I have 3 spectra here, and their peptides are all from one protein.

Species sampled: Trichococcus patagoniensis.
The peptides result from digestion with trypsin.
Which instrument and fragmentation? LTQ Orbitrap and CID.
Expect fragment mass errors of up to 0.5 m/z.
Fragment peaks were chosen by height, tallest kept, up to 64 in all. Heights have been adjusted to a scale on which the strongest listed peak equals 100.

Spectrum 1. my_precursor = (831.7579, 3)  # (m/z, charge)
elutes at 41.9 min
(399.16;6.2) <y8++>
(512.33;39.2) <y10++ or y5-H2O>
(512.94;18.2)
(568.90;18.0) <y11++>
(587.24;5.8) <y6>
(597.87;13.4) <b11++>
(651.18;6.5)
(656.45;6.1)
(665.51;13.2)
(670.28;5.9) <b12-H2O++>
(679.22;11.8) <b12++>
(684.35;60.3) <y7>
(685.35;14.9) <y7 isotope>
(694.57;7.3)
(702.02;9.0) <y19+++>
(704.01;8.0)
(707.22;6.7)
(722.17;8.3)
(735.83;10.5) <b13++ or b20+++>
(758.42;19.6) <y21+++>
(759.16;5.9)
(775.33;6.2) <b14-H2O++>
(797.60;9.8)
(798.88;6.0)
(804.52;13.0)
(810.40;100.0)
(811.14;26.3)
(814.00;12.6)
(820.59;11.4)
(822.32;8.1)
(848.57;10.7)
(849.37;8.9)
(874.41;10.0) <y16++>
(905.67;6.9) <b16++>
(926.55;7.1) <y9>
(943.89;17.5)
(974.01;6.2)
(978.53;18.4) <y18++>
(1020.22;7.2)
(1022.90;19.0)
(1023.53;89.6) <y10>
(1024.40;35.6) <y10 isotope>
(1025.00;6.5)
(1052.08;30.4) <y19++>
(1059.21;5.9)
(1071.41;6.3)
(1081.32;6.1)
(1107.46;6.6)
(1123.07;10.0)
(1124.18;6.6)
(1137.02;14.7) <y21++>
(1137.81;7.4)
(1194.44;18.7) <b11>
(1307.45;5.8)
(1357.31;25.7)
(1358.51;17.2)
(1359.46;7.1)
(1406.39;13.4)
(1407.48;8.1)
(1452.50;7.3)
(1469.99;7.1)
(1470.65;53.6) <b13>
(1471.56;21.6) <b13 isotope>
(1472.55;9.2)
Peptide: GYGIM(+15.99)AHTFEAYLPELPGKIGGR
Confidence: confident

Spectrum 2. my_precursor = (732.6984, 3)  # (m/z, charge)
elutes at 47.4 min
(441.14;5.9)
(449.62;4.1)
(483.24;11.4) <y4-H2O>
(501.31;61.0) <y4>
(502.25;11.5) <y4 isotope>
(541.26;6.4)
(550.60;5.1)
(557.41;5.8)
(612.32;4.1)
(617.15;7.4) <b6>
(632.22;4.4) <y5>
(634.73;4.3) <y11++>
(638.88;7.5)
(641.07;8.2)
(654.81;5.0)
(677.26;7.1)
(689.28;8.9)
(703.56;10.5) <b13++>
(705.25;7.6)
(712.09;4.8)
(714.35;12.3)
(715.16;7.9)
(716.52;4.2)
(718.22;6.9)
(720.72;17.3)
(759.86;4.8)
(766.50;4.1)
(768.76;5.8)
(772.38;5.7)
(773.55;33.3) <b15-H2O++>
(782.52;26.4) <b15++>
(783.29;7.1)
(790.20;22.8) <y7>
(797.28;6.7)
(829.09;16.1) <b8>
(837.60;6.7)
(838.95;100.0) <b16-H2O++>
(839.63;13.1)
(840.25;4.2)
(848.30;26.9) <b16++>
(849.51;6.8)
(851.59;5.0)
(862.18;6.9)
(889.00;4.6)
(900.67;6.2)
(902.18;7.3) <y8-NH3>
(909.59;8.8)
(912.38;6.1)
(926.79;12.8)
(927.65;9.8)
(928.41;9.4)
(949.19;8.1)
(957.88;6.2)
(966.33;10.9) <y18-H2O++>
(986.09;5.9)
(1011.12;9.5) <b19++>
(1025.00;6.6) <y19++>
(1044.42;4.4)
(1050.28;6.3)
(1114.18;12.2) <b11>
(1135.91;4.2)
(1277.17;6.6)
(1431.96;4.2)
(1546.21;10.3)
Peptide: M(+15.99)VDGVVLVVDAYEGTMPQTR
Confidence: confident

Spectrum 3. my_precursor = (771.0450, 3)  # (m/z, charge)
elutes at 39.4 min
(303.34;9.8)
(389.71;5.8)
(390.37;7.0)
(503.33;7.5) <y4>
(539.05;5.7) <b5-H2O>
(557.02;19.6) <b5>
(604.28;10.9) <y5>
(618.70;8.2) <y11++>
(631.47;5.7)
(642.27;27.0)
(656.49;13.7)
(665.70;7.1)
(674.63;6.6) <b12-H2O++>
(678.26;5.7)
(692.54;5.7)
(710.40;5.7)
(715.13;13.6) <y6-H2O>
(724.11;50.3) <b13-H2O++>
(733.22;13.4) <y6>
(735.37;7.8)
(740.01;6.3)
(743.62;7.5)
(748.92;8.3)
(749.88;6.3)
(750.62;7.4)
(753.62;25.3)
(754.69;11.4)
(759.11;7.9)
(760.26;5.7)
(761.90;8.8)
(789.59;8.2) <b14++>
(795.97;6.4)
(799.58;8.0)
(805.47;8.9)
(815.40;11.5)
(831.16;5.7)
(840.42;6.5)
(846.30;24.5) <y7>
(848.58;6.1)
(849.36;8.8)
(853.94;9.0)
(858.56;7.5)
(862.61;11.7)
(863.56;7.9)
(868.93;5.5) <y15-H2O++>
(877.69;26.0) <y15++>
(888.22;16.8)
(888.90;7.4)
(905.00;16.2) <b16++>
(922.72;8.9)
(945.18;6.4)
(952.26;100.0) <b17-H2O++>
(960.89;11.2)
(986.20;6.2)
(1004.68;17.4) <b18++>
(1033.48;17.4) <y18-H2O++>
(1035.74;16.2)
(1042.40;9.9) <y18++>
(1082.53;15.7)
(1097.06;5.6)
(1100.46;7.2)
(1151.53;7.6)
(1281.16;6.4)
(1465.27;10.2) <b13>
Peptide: VQIDTPEEYM(+15.99)GSVIETISQR
Confidence: confident

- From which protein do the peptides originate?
  Large ribosomal subunit assembly factor BipA (bipA, A0A2T5IRC9).

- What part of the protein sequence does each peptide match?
  MVDGVVLVVDAYEGTMPQTR (93-112), VQIDTPEEYMGSVIETISQR (407-426), GYGIMAHTFEAYLPELPGKIGGR (465-487).

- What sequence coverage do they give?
  Coverage: 63 of 612 residues, 10%.